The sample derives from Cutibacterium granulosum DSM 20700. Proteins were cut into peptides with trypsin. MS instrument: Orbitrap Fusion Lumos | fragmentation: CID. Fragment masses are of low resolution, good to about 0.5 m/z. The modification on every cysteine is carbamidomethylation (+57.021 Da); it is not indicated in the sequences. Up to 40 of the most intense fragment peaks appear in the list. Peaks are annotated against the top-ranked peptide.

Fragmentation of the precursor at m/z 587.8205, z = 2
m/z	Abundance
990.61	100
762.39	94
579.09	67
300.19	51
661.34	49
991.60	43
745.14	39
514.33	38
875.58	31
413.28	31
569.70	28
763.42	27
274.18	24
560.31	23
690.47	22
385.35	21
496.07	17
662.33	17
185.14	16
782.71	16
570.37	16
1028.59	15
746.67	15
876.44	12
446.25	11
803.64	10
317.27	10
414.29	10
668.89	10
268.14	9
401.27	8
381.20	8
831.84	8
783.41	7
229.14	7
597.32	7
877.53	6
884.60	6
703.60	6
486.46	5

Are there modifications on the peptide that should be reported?
None.

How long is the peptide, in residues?
Residues: 11.

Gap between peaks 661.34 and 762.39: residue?
Gap 101.05: threonine (T), residue mass 101.05.

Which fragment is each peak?
185.14 -> b2, 300.19 -> b3, 317.27 -> y3, 385.35 -> a4, 413.28 -> b4, 414.29 -> b4 13C, 446.25 -> y4, 486.46 -> a5, 496.07 -> y9^2, 514.33 -> b5, 560.31 -> y5, 579.09 -> prec-H2O^2, 597.32 -> b6-H2O, 661.34 -> y6, 662.33 -> y6 13C, 762.39 -> y7, 763.42 -> y7 13C, 875.58 -> y8, 876.44 -> y8 13C, 990.61 -> y9, 991.60 -> y9 13C, 1028.59 -> b10

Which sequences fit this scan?
AIDLTTNEGLK
Est. probability: 0.99

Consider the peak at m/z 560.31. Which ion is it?
That's y5 at m/z 560.31, in other words the last 5 residues (NEGLK), charge 1+.

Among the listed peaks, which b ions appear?
b2, b3, b4, b5 and b10.